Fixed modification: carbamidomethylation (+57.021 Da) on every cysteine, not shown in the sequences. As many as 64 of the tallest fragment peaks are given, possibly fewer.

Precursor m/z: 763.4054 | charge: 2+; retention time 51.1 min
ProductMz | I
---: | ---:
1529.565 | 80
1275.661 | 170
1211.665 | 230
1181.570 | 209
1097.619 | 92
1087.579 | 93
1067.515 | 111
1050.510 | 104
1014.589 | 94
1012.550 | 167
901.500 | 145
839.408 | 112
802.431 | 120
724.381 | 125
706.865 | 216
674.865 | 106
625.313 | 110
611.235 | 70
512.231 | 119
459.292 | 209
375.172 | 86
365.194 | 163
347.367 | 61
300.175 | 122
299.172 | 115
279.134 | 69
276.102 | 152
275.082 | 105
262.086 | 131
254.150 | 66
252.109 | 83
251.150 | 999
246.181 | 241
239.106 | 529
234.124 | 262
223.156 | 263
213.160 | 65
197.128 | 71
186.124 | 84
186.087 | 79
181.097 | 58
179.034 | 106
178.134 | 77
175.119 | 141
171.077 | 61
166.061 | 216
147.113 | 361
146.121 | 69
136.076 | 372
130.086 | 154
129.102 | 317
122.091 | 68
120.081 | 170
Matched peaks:
mz,ion
147.113,y1
246.181,y2
459.292,y4
802.431,y7
901.500,y8
1014.589,y9
1275.661,y11
706.865,y12²⁺
251.150,b2
365.194,b3
512.231,b4
625.313,b5
724.381,b6
839.408,b7
1067.515,b9
1181.570,b10
129.102,y1-H2O
130.086,y1-NH3
1097.619,y10-CH4SO
1211.665,y11-CH4SO
674.865,y12-CH4SO²⁺
223.156,a2
213.160,internal-IV
252.109,internal-HN
262.086,internal-NM[+15.9949]
375.172,internal-NM[+15.9949]I
First choice: LHNM[+15.9949]IVDLDNVVK
Match confidence: 0.99
Other possibilities: none
PTMs: oxidation on M4 | Elemental formula: C66H112N18O21S | Calculated monoisotopic mass: 1524.7970 Da | Precursor mass error: -0.5 ppm | Explained intensity: 59% | Source protein: MICOS complex subunit MIC60 (IMMT, Q16891) | Protein positions: 331-343 | Species: Homo sapiens | Observed mass: 1524.796 Da | Residues the ladder does not order: L8-D9

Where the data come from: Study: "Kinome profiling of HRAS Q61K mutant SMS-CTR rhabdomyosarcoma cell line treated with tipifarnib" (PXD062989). Source organism: Homo sapiens. Conditions of this sample: strain: SMS-CTR; material: rhabdomyosarcoma cell line; genotype: HRAS Q61K mutant; extract: multiplexed kinase inhibitor bead enrichment. The enzyme used for digestion was trypsin. These are HCD spectra acquired on Q Exactive HF.